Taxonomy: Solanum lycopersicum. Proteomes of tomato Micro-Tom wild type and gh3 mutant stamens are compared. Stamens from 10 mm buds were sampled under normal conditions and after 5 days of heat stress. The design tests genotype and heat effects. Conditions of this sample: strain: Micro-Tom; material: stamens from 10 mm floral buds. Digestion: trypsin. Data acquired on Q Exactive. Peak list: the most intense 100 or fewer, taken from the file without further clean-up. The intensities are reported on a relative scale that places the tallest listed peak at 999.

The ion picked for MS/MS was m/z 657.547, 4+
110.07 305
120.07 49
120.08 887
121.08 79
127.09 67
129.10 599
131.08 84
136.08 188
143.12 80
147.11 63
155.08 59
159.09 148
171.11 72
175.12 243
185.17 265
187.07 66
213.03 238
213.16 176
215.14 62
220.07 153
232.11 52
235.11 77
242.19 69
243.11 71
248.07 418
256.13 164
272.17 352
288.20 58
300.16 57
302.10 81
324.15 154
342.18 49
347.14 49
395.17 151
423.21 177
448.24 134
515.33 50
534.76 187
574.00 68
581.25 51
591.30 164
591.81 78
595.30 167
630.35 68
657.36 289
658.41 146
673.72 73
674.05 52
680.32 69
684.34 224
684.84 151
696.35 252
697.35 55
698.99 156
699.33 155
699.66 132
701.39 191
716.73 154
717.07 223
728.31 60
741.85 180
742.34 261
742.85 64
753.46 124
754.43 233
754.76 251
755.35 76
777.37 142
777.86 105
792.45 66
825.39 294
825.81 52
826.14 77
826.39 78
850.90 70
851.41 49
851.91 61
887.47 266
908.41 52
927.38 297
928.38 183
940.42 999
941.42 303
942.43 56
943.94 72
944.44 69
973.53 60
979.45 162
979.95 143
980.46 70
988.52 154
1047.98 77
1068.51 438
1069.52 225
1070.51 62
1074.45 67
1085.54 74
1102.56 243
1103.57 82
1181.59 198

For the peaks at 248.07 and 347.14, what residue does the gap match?
Observed difference: 99.07. Matching residue: valine (V). Residue mass: 99.07.

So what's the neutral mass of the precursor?
Neutral mass: 2626.159 Da; formula: (m/z − 1.00728) × 4.

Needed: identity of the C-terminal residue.
R = arginine.

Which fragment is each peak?
y1 +R at 175.12, y2 +I at 288.20, y3 +C(cam) at 448.24, y4 +F at 595.30, y5 +T at 696.35, y6 +E at 825.39, y7 +D at 940.42, y8 +K at 1068.51, y8^2 at 534.76, y9 +L at 1181.59, y9^2 at 591.30, y11^2 +GE at 684.34, y12^2 +D at 741.85, y13^2 +A at 777.37, y14^2 +F at 850.90, y15^2 +D at 908.41, y16^2 +A at 943.94, y17^2 +A at 979.45, y18^2 +H at 1047.98, y18^3 at 698.99, b2 +SC(cam) at 248.07, b3 +V at 347.14, b8 at 927.38, b9 +F at 1074.45, a2 at 220.07, internal-AD at 187.07, internal-LK at 242.19, internal-GEL at 300.16, internal-DGE at 302.10, internal-WH at 324.15, internal-HAAD at 395.17, internal-VWH at 423.21, Imm-H at 110.07, Imm-F at 120.08, Imm-W at 159.09, Imm-F M+1 at 121.08, y9^2 M+1 at 591.81, y11^2 M+1 at 684.84, y5 M+1 at 697.35, y18^3 M+1 at 699.33, y18^3 M+2 at 699.66, y12^2 M+1 at 742.34, y12^2 M+2 at 742.85, y6 M+1 at 826.39, y14^2 M+1 at 851.41, y14^2 M+2 at 851.91, b8 M+1 at 928.38, y7 M+1 at 941.42, y7 M+2 at 942.43, y16^2 M+1 at 944.44, y17^2 M+1 at 979.95, y17^2 M+2 at 980.46, y8 M+1 at 1069.52

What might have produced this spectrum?
SC(cam)VWHAADFADGELKDETFC(cam)IR [very strong]

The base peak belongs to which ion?
m/z 940.42: y7, the last 7 residues (DETFCIR), charge 1+.